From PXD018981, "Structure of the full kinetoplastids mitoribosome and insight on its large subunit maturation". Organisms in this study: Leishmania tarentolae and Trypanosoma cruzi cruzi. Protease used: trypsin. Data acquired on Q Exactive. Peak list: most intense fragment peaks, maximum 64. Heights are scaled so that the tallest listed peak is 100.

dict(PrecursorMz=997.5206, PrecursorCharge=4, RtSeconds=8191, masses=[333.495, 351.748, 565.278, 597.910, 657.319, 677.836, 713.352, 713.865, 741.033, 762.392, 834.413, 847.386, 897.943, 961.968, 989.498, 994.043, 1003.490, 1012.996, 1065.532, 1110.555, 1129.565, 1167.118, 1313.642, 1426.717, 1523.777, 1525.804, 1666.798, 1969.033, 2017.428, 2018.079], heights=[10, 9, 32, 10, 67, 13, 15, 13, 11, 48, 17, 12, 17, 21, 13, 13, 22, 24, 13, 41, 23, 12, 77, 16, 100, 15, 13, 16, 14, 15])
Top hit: (-17.03)-QAKPAEYIAFHDALQQQTLTLIPLPSPSVWHYGGAR
Posterior probability: 90%
Mods: cyclisation to pyroglutamate on the N-terminus | Share of listed intensity explained: 73% | Bond coverage: 9 of 35 | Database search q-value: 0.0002 | Residues the ladder does not order: Q1-D12, L14-Q15, T18-I22, P25-S26, P27-R36
Fragment annotation: y10 2+ (565.278), y12 2+ (657.319), b12 2+ (677.836), b13 2+ (713.352), y13 2+ (713.865), y14 2+ (762.392), b16 2+ (897.943), b17 2+ (961.968), b18-H2O 2+ (1003.490), b20-H2O 2+ (1110.555), y10 (1129.565), b21-H2O 2+ (1167.118), y12 (1313.642), y13 (1426.717), y14 (1523.777), b15 (1666.798)